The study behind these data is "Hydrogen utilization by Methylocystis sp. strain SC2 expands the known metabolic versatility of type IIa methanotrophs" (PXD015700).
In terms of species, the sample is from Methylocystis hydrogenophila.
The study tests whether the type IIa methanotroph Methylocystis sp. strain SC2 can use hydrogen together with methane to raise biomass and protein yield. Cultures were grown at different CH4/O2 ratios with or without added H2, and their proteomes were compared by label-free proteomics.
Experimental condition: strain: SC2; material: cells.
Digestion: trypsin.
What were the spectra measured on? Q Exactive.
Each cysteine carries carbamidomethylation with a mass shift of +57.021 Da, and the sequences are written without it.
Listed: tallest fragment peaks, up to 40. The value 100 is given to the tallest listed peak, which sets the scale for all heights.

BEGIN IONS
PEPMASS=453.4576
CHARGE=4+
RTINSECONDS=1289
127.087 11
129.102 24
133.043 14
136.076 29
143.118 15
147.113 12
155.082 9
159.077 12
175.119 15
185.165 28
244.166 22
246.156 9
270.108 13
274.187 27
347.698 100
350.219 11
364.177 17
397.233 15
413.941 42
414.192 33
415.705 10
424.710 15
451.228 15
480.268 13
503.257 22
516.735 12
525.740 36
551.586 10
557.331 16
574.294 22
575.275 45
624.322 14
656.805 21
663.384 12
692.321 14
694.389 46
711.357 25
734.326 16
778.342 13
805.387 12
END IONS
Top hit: TGPGDAYVSDHSGSPHAR [firm, 99%]
Mods: none | Intensity explained: 45% | Protein: Succinate dehydrogenase hydrophobic membrane anchor subunit (sdhD, A0ABX6EGN9) | Position in protein: 12-29 | Observed mass: 1809.801 Da | Residues the ladder does not order: T1-G2, G4-D5, S9-D10, G13-S14, P15-H16
Fragment matches: 136.08 imm(Y) | 159.08 b2+ | 175.12 y1+ | 246.16 y2+ | 270.11 int PGD | 413.94 y16++++ | 414.19 y16++++ 13C | 415.71 y8-H2O++ | 424.71 y8++ | 480.27 y4+ | 516.74 y10-H2O++ | 525.74 y10++ | 551.59 y16+++ | 575.28 y11++ | 624.32 y6+ | 656.81 y12++ | 692.32 y13++ | 711.36 y7+ | 778.34 y15++